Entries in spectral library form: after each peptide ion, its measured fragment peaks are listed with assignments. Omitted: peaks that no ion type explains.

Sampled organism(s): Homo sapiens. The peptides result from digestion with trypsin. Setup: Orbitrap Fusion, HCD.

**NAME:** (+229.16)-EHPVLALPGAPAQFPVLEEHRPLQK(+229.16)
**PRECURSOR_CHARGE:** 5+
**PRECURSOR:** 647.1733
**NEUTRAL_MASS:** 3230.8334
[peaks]
(120.080 0.40) "Imm-F", (141.102 0.10) "int AP-28", (155.081 0.20) "int PG", (169.097 0.14) "int AP", (169.133 0.20) "int PV-28", (197.128 0.11) "int PV", (226.118 0.24) "int PGA", (230.170 0.09) "intact tag", (297.155 0.34) "int PAQ", (346.699 0.33) "b4^2+"
(394.207 0.08) "int PGAPA", (403.241 0.40) "b5^2+", (438.760 0.67) "b6^2+", (495.302 0.18) "b7^2+", (496.269 0.37) "b2", (504.321 0.16) "y6^2+", (522.267 0.06) "int PGAPAQ", (525.646 0.07) "y11^3+", (568.838 0.09) "y7^2+", (572.341 0.10) "b9^2+"
(607.858 0.10) "b10^2+", (633.360 0.13) "y8^2+", (689.903 0.27) "y9^2+", (692.393 0.08) "b4", (714.469 0.15) "y4", (739.437 0.14) "y10^2+", (779.450 0.06) "y11-17^2+", (787.963 1.00) "y11^2+", (805.479 0.08) "b5", (861.492 0.22) "y12^2+"
(876.512 0.21) "b6", (917.018 0.06) "y13-17^2+", (961.047 0.06) "y14^2+", (989.595 0.25) "b7", (1009.572 0.09) "y15^2+"
//
Confidence: 99%

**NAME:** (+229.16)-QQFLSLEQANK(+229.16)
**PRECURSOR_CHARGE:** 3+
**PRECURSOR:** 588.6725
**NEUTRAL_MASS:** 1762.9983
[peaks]
(120.080 0.56) "Imm-F", (173.129 0.23) "int LS-28", (201.123 0.18) "int LS", (230.170 1.00) "intact tag", (243.134 0.08) "int LE", (358.229 0.20) "b1", (376.275 0.75) "y1", (458.295 0.11) "a2", (473.293 0.11) "y2-17", (486.285 0.73) "b2"
(490.316 0.74) "y2", (561.353 0.75) "y3", (605.355 0.19) "a3", (633.353 0.66) "b3", (672.390 0.22) "y4-17", (689.410 0.29) "y4", (718.443 0.10) "a4", (746.437 0.50) "b4", (800.447 0.08) "y5-18", (805.478 0.14) "a5"
(815.464 0.56) "b5-18", (818.452 0.16) "y5", (833.471 0.62) "b5", (928.549 0.13) "b6-18", (946.558 0.12) "b6"
//
Confidence: 99%